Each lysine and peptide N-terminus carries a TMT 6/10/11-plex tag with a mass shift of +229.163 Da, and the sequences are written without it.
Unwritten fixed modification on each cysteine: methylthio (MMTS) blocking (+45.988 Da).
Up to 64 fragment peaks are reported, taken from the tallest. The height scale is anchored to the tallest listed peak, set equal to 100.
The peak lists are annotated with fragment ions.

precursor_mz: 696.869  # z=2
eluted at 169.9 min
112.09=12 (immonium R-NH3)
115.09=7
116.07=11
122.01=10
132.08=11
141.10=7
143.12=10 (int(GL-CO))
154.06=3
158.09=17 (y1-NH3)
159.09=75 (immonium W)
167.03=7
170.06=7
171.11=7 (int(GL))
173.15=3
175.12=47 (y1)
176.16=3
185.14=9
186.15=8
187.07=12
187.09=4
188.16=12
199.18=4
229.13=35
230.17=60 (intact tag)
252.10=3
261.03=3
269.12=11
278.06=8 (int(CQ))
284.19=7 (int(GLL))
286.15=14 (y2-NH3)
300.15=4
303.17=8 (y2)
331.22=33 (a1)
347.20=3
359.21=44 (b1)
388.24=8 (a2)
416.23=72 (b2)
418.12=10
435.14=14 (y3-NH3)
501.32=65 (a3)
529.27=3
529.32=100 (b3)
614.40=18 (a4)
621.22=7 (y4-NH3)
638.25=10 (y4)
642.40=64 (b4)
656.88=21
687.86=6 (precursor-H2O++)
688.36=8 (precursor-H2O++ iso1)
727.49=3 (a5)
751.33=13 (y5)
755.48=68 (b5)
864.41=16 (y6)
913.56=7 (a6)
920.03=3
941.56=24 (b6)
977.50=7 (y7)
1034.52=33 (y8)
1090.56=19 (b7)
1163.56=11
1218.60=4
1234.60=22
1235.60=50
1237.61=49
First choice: EGLLLWCQR
Probability correct: 0.99
Mods: only the fixed ones | Matched intensity: 72% | Cleavages seen: 8 of 8

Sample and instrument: The study's record names Mus musculus and Rattus norvegicus. Digest: trypsin. The peptides were measured on Q Exactive HF.